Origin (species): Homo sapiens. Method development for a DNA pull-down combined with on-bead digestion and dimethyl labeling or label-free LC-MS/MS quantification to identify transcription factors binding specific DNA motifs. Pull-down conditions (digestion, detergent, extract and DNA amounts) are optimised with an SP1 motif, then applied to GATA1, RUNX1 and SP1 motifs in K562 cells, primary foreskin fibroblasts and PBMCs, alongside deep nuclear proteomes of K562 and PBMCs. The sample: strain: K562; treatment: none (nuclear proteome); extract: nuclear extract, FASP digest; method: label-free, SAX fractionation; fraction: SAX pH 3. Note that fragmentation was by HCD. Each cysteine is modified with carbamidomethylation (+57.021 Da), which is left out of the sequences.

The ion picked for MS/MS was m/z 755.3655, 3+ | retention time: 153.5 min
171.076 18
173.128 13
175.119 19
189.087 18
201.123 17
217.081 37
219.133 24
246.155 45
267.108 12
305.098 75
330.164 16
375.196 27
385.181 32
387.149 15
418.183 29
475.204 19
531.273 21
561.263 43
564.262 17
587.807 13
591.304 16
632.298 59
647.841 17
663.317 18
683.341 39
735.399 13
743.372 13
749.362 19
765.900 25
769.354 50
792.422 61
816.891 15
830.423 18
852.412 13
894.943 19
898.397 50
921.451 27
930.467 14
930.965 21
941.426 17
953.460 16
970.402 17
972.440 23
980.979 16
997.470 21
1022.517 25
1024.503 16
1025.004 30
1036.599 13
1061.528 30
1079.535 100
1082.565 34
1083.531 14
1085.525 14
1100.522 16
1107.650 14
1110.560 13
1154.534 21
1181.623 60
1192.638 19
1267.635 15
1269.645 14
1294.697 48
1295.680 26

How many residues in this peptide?
It has 21 residues.

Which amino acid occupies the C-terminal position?
R (arginine).

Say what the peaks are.
y1 175.119, y2 246.155, y3 375.196, y5 561.263, y6 632.298, y7 769.354, y7++ 385.181, y8 898.397, y9 997.470, y10 1110.560, y11++ 591.304, y12++ 647.841, y14++ 765.900, y15++ 830.423, y16++ 894.943, y17++ 930.467, y18++ 980.979, y19++ 1024.503, y19+++ 683.341, b2 217.081, b9 970.402, b11 1154.534, b12 1267.635, b15++ 816.891, b16++ 852.412, y17-H2O++ 921.451, b4-H2O 387.149, a2 189.087, precursor-H2O+++ 749.362, int EH 267.108, y17++ iso1 930.965, y19++ iso1 1025.004

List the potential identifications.
TDSTAEEHVLALVEHAADEAR, 99%